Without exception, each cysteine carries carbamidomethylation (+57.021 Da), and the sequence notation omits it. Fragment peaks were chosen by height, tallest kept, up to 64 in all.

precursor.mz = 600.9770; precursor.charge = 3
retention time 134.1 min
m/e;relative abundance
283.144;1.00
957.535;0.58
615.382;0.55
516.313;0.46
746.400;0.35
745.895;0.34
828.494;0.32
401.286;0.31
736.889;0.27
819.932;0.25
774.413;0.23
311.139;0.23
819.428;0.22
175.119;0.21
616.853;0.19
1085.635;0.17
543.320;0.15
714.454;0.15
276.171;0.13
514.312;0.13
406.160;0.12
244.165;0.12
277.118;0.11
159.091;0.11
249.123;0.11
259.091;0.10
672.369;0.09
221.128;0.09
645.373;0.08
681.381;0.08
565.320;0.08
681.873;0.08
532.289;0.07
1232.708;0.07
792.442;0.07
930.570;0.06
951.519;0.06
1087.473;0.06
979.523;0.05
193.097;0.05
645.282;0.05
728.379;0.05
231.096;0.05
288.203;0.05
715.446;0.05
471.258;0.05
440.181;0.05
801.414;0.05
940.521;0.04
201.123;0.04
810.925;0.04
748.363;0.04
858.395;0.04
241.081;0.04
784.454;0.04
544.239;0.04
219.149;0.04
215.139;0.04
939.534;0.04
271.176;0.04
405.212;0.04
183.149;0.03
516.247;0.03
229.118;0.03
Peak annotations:
175.12: y1 +R
288.20: y2 +L
401.29: y3 +L
516.31: y4 +D
615.38: y5 +V
714.45: y6 +V
828.49: y7 +N
957.54: y8 +E
1085.64: y9 +K
543.32: y9^2
1232.71: y10 +F
616.85: y10^2
681.38: y11^2 +E
745.90: y12^2 +E
819.43: y13^2 +F
311.14: b2 +YF
440.18: b3 +E
1087.47: b8
544.24: b8^2
271.18: y2-NH3
939.53: y8-H2O
672.37: y11-H2O^2
736.89: y12-H2O^2
748.36: b12-H2O^2
283.14: a2
201.12: internal DL-CO
229.12: internal DL
231.10: internal EE-CO
241.08: internal EE-H2O
249.12: internal FE-CO
259.09: internal EE
276.17: internal FK
277.12: internal FE
405.21: internal EFK
406.16: internal FEE
471.26: internal KENV
746.40: y12^2 M+1
819.93: y13^2 M+1
Interpretation: YFEEFKENVVDLLR [99%]
Modifications: none
Mass error: -0.1 ppm
Matched intensity: 80%
Bond coverage: 13 of 13
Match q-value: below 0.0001
Source protein: Adenylosuccinate synthetase (purA, O67321)
Taxon: Aquifex aeolicus
Observed mass: 1799.909 Da
Stretches of unproven order: none

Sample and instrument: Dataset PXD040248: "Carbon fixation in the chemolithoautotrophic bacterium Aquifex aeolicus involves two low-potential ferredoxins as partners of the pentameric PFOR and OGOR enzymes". Sampled organism(s): Aquifex aeolicus. Proteolytic enzyme: trypsin. MS2 spectra: HCD, acquired on Q Exactive.